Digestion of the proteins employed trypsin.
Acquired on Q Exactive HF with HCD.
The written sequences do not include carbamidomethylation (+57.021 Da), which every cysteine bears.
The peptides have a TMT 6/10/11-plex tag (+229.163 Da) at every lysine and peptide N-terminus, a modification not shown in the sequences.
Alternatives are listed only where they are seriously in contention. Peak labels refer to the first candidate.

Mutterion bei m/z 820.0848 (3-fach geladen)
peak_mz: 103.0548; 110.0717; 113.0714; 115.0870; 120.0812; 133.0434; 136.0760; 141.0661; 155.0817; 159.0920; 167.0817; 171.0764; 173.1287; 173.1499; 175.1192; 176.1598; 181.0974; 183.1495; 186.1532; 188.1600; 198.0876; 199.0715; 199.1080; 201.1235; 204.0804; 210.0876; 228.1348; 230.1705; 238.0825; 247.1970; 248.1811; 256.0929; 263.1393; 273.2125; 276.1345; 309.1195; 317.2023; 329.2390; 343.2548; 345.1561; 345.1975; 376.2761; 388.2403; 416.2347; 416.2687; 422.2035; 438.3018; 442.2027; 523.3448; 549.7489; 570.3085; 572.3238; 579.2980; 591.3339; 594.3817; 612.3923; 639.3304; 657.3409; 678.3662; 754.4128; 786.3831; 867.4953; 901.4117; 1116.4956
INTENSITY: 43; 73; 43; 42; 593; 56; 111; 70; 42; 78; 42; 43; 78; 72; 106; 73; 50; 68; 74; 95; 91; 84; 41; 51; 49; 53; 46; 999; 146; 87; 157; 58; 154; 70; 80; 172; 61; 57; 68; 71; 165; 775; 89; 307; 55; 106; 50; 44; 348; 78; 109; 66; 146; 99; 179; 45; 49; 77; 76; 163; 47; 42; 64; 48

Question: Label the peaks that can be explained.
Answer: tag ion = 230.1705, y1 = 376.2761, Imm-F = 120.0812, y2 = 523.3448, b2 = 416.2347, y3 = 594.3817, b1 = 345.1975, y4 = 754.4128, b4 = 570.3085, a2 = 388.2403, int. FQ = 276.1345, int. SI-CO = 173.1287, b5 = 657.3409, b7 = 901.4117, a1 = 317.2023, Imm-C(cam) = 133.0434, int. SI = 201.1235, b5-H2O = 639.3304, b10 = 1116.4956, b6 = 786.3831, y5 = 867.4953, int. PG = 155.0817

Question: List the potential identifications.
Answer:
1. DAPGSEN[Deamidated]GTGLFQSICAFK, 0.98

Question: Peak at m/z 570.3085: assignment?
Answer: At m/z 570.3085 the ion is b4, which denotes the first 4 residues (DAPG), charge 1+.

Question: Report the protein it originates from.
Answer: Phosphoribulokinase, chloroplastic (EMIHUDRAFT_432636, R1E1E6), residues 345 to 363.

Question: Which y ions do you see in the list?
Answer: y1, y2, y3, y4 and y5.

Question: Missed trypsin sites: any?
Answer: Zero missed sites.